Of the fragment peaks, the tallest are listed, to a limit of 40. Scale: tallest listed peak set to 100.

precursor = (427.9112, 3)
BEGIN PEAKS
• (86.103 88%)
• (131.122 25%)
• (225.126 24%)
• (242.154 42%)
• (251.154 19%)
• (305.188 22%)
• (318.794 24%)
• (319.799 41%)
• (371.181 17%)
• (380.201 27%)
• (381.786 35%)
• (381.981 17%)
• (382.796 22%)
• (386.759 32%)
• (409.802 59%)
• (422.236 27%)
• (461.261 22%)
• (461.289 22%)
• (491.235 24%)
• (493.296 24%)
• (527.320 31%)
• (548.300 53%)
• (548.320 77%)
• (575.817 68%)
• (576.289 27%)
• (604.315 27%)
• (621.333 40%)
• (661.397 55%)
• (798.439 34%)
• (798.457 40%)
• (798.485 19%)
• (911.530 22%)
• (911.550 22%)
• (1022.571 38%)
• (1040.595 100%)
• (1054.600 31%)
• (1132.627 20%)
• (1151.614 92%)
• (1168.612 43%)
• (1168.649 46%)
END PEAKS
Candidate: LQEIHISGVSAK, almost certain, 99%
Chemical formula: C56H96N16O18 | Calculated monoisotopic mass: 1280.7089 Da | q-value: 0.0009 | Taxon: Amphibalanus amphitrite | Precursor neutral mass: 1280.712 Da | Residues the ladder does not order: G8-V9, S10-K12
Fragment assignments:
- 225.126: b2-NH3
- 242.154: b2
- 251.154: IH internal
- 305.188: y3
- 371.181: b3
- 422.236: precursor-NH3 3+
- 461.261: y5
- 548.300: y6
- 575.817: y11-H2O 2+
- 576.289: y11-NH3 2+
- 604.315: b5-NH3
- 621.333: b5
- 661.397: y7
- 798.439: y8
- 911.530: y9
- 1022.571: y10-H2O
- 1040.595: y10
- 1151.614: y11-NH3
- 1168.649: y11

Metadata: The sample analysed here came from Amphibalanus amphitrite. Sample conditions: material: adhesive (gummy glue). Protease for the digest: trypsin. Instrument: TripleTOF 5600.